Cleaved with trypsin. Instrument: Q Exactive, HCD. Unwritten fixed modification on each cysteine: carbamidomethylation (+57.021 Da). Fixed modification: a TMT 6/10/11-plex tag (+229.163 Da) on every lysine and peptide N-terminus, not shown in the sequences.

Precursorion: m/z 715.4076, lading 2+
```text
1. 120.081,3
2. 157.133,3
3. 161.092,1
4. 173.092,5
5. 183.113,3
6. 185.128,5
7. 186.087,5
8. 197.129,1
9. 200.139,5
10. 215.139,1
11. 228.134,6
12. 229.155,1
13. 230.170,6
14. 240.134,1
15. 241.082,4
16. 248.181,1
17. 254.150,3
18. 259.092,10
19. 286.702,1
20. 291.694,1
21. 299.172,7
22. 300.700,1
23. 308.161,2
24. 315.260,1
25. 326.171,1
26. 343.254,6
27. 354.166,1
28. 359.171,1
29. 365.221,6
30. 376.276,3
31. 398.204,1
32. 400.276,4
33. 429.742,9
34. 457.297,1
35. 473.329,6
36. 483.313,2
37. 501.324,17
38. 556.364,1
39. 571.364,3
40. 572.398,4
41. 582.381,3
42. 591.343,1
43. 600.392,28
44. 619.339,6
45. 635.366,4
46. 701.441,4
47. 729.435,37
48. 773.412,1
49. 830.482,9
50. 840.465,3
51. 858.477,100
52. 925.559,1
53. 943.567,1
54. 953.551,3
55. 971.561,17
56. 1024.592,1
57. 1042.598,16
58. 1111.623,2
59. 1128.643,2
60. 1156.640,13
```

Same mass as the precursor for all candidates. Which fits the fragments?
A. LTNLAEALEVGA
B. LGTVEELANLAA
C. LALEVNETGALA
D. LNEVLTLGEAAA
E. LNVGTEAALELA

B fits best. Matches among the b and y ions: 1 for A, 10 for B, 2 for C, 3 for D and 3 for E.

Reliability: 99%
Ions assigned: internal-LA-CO (157.133), y2 (161.092), internal-LA (185.128), internal-AN (186.087), internal-NL-CO (200.139), internal-NL (228.134), whole tag (230.170), internal-EE-H2O (241.082), internal-EE (259.092), internal-LAN (299.172), a1 (315.260), b1 (343.254), b2 (400.276), a3 (473.329), b3-H2O (483.313), b3 (501.324), a4 (572.398), b4-H2O (582.381), b4 (600.392), a5 (701.441), b5 (729.435), a6 (830.482), b6-H2O (840.465), b6 (858.477), a7 (943.567), b7-H2O (953.551), b7 (971.561), b8-H2O (1024.592), b8 (1042.598), a9 (1128.643), b9 (1156.640)